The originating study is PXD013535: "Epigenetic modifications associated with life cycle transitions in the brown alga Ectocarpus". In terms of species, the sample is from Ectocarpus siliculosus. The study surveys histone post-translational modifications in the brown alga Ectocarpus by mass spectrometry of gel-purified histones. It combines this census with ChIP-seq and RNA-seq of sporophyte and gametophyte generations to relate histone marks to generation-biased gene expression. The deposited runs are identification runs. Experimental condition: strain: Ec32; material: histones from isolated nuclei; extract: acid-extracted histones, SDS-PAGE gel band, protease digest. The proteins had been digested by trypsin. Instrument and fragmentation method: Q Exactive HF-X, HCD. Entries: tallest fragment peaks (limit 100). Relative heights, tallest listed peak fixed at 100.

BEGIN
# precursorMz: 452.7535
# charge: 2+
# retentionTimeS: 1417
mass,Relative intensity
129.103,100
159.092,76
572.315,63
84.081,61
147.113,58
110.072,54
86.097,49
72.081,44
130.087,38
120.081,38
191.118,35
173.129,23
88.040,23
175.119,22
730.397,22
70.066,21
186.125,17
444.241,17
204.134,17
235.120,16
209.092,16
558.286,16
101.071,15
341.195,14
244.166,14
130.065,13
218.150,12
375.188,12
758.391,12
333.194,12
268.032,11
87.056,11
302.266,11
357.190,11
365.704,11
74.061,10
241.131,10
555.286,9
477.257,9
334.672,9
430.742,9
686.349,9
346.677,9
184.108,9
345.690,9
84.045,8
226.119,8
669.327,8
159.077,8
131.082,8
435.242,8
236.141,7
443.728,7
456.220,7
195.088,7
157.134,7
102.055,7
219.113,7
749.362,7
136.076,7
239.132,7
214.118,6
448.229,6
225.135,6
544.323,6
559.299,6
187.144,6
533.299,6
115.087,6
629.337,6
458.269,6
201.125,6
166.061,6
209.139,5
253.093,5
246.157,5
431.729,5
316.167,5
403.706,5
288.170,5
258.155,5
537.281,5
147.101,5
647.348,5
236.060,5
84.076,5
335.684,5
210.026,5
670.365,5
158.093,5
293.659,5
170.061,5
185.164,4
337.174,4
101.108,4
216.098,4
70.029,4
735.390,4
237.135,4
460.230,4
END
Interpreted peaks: 147.11 = y(1) | 333.19 = y(2) | 647.35 = y(5) | 258.16 = b(2) | 458.27 = b(4) | 572.32 = b(5) | 758.39 = b(6) | 129.10 = y(1)-H2O | 130.09 = y(1)-NH3 | 316.17 = y(2)-NH3 | 629.34 = y(5)-H2O | 241.13 = b(2)-NH3 | 555.29 = b(5)-NH3 | 74.06 = a(1) | 544.32 = a(5) | 730.40 = a(6) | 444.24 = precursor-NH3 2+ | 84.08 = imm(K-NH3) | 86.10 = imm(L/I) | 87.06 = imm(N) | 101.11 = imm(K) | 159.09 = imm(W)
Call: TRLSNWK
Confidence: 0.75
Observed mass: 903.492 Da